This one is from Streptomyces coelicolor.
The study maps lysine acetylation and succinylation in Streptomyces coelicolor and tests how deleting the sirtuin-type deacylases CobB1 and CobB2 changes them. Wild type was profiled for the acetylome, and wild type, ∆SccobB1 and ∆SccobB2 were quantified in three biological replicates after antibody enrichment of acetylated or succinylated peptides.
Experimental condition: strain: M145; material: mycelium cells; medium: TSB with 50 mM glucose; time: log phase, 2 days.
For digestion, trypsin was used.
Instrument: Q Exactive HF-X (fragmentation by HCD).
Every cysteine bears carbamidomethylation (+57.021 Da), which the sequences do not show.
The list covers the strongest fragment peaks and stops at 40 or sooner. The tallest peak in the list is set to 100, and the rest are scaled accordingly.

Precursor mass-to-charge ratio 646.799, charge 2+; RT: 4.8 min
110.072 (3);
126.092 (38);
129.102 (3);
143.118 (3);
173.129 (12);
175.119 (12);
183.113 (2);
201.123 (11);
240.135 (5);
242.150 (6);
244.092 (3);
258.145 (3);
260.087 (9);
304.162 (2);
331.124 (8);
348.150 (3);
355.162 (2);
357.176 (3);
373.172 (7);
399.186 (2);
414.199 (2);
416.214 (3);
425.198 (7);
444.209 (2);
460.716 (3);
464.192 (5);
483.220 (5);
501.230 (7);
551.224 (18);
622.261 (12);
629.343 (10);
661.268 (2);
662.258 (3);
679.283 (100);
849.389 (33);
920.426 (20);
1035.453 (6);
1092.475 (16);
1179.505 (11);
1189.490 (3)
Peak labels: 679.283 -> y6, 126.092 -> K(ac)-NH3 immonium, 849.389 -> y7, 920.426 -> y8, 551.224 -> y4, 1092.475 -> y10, 622.261 -> y5, 173.129 -> a2, 175.119 -> y1, 1179.505 -> y11, 201.123 -> b2, 260.087 -> internal-SGD, 331.124 -> internal-SGDA, 425.198 -> y7²⁺, 373.172 -> b4, 242.150 -> internal-AK[+42.0106], 1035.453 -> y9, 240.135 -> b3-H2O, 464.192 -> y3, 416.214 -> a5, 357.176 -> internal-DAK[+42.0106], 662.258 -> y6-NH3, 143.118 -> K(ac) immonium, 244.092 -> internal-GDA, 258.145 -> b3, 460.716 -> y8²⁺, 444.209 -> b5, 304.162 -> y2, 414.199 -> internal-GDAK[+42.0106], 183.113 -> b2-H2O, 661.268 -> y6-H2O, 355.162 -> b4-H2O
Putative IDs:
1) LSGDAK[+42.0106]GASCER (confidence 0.99)
Elemental formula: C50H85N17O21S; Monoisotopic mass: 1291.5827 Da; Intensity explained: 91%; Backbone bonds with an ion: 11 of 11; Stretches of unproven order: none